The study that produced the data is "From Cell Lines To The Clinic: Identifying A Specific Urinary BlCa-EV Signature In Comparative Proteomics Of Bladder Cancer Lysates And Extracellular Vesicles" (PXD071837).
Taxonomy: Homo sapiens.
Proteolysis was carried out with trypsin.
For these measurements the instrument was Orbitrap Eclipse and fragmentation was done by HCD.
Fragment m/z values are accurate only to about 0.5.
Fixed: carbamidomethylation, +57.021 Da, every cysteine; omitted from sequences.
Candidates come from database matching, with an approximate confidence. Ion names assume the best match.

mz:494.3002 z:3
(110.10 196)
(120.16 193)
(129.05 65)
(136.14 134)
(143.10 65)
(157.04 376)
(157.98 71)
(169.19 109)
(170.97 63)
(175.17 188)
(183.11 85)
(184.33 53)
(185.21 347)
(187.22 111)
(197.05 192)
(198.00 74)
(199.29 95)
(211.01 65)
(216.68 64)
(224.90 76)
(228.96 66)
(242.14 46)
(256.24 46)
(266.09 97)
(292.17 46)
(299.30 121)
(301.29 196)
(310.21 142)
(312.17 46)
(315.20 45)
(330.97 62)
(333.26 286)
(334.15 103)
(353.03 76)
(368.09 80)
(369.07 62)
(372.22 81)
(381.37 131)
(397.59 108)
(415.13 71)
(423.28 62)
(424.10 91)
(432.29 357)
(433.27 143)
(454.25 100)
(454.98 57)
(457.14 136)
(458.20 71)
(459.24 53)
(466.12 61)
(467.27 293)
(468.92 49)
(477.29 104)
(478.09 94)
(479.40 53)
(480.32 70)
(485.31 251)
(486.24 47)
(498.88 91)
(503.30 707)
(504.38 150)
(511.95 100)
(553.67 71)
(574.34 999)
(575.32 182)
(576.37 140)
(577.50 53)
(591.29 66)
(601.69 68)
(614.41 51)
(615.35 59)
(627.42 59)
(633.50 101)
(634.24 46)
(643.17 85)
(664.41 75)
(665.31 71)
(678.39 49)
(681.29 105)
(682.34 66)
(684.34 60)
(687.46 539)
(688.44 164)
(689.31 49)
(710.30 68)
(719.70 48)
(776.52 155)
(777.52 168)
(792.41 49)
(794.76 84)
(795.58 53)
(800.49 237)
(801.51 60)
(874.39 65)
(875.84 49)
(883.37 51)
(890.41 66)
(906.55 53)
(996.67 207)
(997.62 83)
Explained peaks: a2 or y1-H2O 157.04 | y1 175.17 | b2 185.21 | b3 299.30 | y3-H2O 315.20 | y3 333.26 | y4 432.29 | y4 iso1 433.27 | b9++ 454.25 | b5-H2O 467.27 | b5 485.31 | b5 iso1 486.24 | y10++ 498.88 | y5 503.30 | y5 iso1 504.38 | y6 574.34 | y6 iso1 575.32 | b7-NH3 664.41 | b7 681.29 | y7 687.46 | y7 iso1 688.44 | b8-H2O 776.52 | y8 800.49 | y8 iso1 801.51 | y10 996.67 | y10 iso1 997.62
Peptide call: ALNSVPVIIAAVGTR
Confidence in the match: 0.99
Calculated mass: 1479.8773 Da | Precursor mass error: +1.0 ppm | Explained intensity: 51% | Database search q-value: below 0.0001 | Protein match: Rho-related BTB domain-containing protein 3 (RHOBTB3, O94955) | Protein positions: 122-136 | Protein's organism: Homo sapiens